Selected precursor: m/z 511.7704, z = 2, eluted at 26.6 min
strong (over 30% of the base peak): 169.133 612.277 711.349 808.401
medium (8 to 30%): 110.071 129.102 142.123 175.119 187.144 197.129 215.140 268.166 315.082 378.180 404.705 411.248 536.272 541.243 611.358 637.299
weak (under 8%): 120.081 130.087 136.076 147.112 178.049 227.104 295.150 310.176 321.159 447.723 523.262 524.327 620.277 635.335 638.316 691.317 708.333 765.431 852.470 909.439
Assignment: LTPVAYGC(+71.04)K
Confidence: probable, 90%
Next best: nothing close
Mods: propionamide on C8 | Elemental formula: C46H75N11O13S | Monoisotopic mass: 1021.5267 Da | Error: -0.4 ppm | Intensity explained: 63% | Backbone bonds with an ion: 8 of 8 | Residues the ladder does not order: none
Labelled peaks:
612.277,y5
808.401,y7
711.349,y6
541.243,y4
404.705,y7++
378.180,y3
187.144,a2
197.129,b2-H2O
268.166,internal-PVA
129.102,y1-H2O
215.140,b2
321.159,y2
136.076,imm(Y)
130.087,y1-NH3
147.112,y1
909.439,y8

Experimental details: In terms of species, the sample is from Rattus norvegicus. DSG-crosslinked tissue lysates immunoprecipitated (anti-Arc antibody or nanobody), SDS-PAGE, Coomassie-stained bands excised, in-gel trypsin digest; nanoLC C18 with Exploris 480, FAIMS (CV -45/-65 V), DDA. Proteins were subjected to digestion with trypsin. Fragmentation by HCD; spectra measured on Orbitrap Exploris 480.